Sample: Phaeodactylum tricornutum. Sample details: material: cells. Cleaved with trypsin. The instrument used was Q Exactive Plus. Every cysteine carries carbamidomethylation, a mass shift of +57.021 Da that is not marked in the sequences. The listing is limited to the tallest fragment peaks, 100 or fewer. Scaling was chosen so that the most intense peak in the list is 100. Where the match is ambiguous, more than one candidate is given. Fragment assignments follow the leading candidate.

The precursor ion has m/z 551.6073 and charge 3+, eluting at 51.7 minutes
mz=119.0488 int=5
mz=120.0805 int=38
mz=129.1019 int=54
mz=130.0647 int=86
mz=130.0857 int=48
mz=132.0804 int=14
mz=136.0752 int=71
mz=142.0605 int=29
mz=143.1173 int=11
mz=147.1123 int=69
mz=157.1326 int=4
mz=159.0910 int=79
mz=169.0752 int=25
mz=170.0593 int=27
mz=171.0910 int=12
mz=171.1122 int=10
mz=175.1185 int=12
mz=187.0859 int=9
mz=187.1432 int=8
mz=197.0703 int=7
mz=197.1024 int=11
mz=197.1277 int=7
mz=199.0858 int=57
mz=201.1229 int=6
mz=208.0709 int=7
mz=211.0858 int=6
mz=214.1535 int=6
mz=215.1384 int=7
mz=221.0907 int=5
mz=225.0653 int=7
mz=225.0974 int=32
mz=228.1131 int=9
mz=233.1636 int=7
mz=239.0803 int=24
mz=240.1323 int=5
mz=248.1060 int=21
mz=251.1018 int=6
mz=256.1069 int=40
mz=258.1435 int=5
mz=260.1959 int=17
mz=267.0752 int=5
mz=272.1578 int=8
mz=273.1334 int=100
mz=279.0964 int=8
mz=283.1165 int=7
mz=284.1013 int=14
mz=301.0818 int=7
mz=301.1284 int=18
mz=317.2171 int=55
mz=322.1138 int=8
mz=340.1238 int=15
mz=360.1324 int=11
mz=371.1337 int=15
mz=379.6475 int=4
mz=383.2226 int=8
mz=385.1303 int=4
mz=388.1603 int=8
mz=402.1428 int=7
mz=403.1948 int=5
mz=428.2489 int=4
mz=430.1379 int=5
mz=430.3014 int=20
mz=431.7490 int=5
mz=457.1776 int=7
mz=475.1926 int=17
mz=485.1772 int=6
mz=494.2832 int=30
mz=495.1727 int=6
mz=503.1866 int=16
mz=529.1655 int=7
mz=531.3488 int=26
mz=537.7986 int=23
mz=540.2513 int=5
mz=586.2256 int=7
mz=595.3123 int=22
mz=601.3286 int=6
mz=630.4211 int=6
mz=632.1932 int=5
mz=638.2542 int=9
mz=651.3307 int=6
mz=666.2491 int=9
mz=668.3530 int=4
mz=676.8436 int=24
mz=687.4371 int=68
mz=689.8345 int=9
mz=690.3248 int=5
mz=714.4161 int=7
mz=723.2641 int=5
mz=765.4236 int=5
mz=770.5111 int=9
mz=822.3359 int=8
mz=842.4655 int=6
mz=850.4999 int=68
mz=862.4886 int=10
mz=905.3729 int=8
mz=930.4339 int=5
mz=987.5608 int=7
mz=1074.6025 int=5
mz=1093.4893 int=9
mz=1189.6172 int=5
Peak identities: 147.1123 is y1 +K, 260.1959 is y2 +L, 317.2171 is y3 +G, 430.3014 is y4 +I, 531.3488 is y5 +T, 630.4211 is y6 +V, 687.4371 is y7 +G, 850.4999 is y8 +Y, 987.5608 is y9 +H, 494.2832 is y9²⁺, 537.7986 is y10²⁺ +S, 1189.6172 is y11 +D, 595.3123 is y11²⁺, 676.8436 is y12²⁺ +Y, 301.1284 is b2 +NW, 666.2491 is b5 +YDS, 129.1019 is y1-H2O, 130.0857 is y1-NH3, 283.1165 is b2-H2O, 284.1013 is b2-NH3, 273.1334 is a2, 638.2542 is a5, 143.1173 is internal IG-CO, 171.1122 is internal IG, 187.1432 is internal TI-CO, 197.1024 is internal SH-CO, 197.1277 is internal TI-H2O, 201.1229 is internal VT, 215.1384 is internal TI, 221.0907 is internal YG, 225.0974 is internal SH, 240.1323 is internal GVT-H2O, 251.1018 is internal YD-CO, 258.1435 is internal GVT, 272.1578 is internal TIG, 279.0964 is internal YD, 322.1138 is internal DSH-H2O, 340.1238 is internal DSH, 388.1603 is internal SHY, 503.1866 is internal YDSH, 136.0752 is Y immonium, 159.0910 is W immonium
Proposed sequence: NWYDSHYGVTIGLK, probability 0.99
Molecular formula: C77H109N19O22
Mass error: +0.4 ppm
Matched intensity: 59%
Bond coverage: 12 of 13
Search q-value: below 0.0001
Neutral mass: 1651.800 Da